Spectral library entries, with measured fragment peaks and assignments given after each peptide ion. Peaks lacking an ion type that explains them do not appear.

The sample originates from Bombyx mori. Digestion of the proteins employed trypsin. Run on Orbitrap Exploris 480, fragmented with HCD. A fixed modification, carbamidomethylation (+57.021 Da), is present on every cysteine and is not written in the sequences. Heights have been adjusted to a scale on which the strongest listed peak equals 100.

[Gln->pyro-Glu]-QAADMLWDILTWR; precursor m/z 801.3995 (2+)
BEGIN PEAKS
159.092		10 = immonium W
175.120		37 = y1
187.072		7 = int(AD)
199.180		11 = int(IL-CO)
201.125		30 = int(DI-CO)
215.139		8 = int(LT)
227.175		11 = int(IL)
229.119		11 = int(DI)
254.115		6 = b3
342.202		11 = int(DIL)
361.197		10 = y2
369.143		100 = b4
443.251		6 = int(DILT)
462.251		19 = y3
500.184		31 = b5
575.337		17 = y4
613.263		6 = b6
688.423		27 = y5
803.447		33 = y6
989.527		67 = y7
1102.609		24 = y8
END PEAKS
Probability correct: 99%

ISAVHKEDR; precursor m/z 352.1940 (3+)
BEGIN PEAKS
112.088		23 = immonium R-NH3
158.093		18 = y1-NH3
173.130		21 = a2
175.120		100 = y1
201.126		11 = b2
244.167		19 = a3
290.148		22 = y2
342.677		51 = y5²⁺
392.216		12 = y6²⁺
419.194		14 = y3
471.249		33 = y8²⁺
547.290		54 = y4
684.349		34 = y5
783.420		8 = y6
END PEAKS
Probability correct: 99%

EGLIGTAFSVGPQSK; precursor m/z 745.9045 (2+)
BEGIN PEAKS
159.077		10 = a2
169.062		23 = b2-H2O
171.114		13 = int(GL)
187.073		81 = b2
199.182		17 = int(LI-CO)
226.121		13 = int(PQ)
227.177		8 = int(LI)
234.147		15 = y2
254.152		22 = int(VGP)
272.162		15 = a3
282.147		16 = b3-H2O
283.144		9 = int(GPQ)
300.158		89 = b3
385.249		10 = int(LIGT)
459.260		43 = y4
498.273		8 = y5-H2O
516.282		90 = y5
615.352		31 = y6
702.385		46 = y7
849.454		44 = y8
920.491		35 = y9
1021.542		22 = y10
1060.547		22 = y11-H2O
1078.561		100 = y11
1191.645		19 = y12
END PEAKS
Probability correct: 90%

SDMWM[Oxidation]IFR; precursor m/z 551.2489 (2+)
BEGIN PEAKS
120.082		6 = immonium F
158.093		4 = y1-NH3
159.093		67 = immonium W
175.072		34 = a2
175.120		39 = y1
203.068		51 = b2
219.080		5 = int(DM-CO)
233.132		3 = int(M[Oxidation]I-CO)
247.078		3 = int(DM)
261.128		4 = int(M[Oxidation]I)
290.134		21 = int(MW-CO)
305.164		12 = y2-NH3
316.100		9 = b3-H2O
318.129		10 = int(MW)
322.189		33 = y2
334.113		11 = b3
376.185		7 = y5-NH3²⁺
384.700		4 = y5²⁺
418.246		3 = y3-NH3
435.274		44 = y3
465.163		3 = int(MWM[Oxidation])
492.194		3 = a4
518.313		72 = y4-CH4SO
520.189		7 = b4
542.245		3 = prec-H2O²⁺
582.311		61 = y4
667.229		4 = b5
704.392		100 = y5-CH4SO
768.391		58 = y5
835.433		43 = y6-CH4SO
899.427		16 = y6
END PEAKS
Probability correct: 99%

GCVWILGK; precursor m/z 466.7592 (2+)
BEGIN PEAKS
129.103		100 = y1-H2O
130.087		42 = y1-NH3
147.114		70 = y1
159.093		56 = immonium W
186.126		15 = y2-H2O
190.066		29 = a2
204.136		75 = y2
218.061		92 = b2
317.132		15 = b3
317.220		88 = y3
399.242		26 = int(VWI)
430.307		32 = y4
616.386		49 = y5
715.460		32 = y6
END PEAKS
Probability correct: 99%

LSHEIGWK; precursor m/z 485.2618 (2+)
BEGIN PEAKS
110.072		29 = immonium H
129.103		31 = y1-H2O
130.087		23 = y1-NH3
147.114		32 = y1
159.093		100 = immonium W
173.130		6 = a2
385.207		22 = y6²⁺
390.216		11 = y3
428.722		14 = y7²⁺
467.228		11 = b4
503.301		13 = y4
632.345		17 = y5
769.411		10 = y6
856.439		12 = y7
END PEAKS
Probability correct: 99%